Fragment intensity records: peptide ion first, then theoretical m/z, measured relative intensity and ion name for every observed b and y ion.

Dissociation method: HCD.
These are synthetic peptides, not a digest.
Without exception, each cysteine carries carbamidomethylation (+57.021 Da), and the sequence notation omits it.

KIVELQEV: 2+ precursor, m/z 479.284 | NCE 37
1. 118.086  100 <y1>
2. 235.652  2 <b4^2>
3. 242.186  11 <b2>
4. 247.129  9 <y2>
5. 292.194  1 <b5^2>
6. 341.255  29 <b3>
7. 375.187  3 <y3>
8. 470.297  52 <b4>
9. 583.381  53 <b5>
10. 711.440  21 <b6>
11. 840.483  7 <b7>

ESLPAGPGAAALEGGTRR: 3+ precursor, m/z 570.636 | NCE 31
1. 175.119  3 <y1>
2. 217.082  5 <b2>
3. 330.166  1 <b3>
4. 465.759  1 <y9^2>
5. 529.789  1 <y11^2>
6. 546.311  1 <y5>
7. 578.315  13 <y12^2>
8. 606.826  32 <y13^2>
9. 642.344  24 <y14^2>
10. 690.871  100 <y15^2>
11. 747.413  5 <y16^2>
12. 790.929  2 <y17^2>

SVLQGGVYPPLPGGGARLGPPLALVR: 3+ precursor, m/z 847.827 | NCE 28
1. 175.119  8 <y1>
2. 187.108  8 <b2>
3. 300.192  5 <b3>
4. 428.250  4 <b4>
5. 542.293  2 <b6>
6. 641.362  5 <b7>
7. 715.933  12 <y15^2>
8. 804.425  4 <b8>
9. 821.002  9 <y17^2>
10. 860.481  3 <b18^2>
11. 869.528  100 <y18^2>
12. 951.060  54 <y19^2>
13. 1000.594  7 <y20^2>
14. 1029.105  14 <y21^2>
15. 1057.615  42 <y22^2>
16. 1121.645  11 <y23^2>
17. 1178.187  2 <y24^2>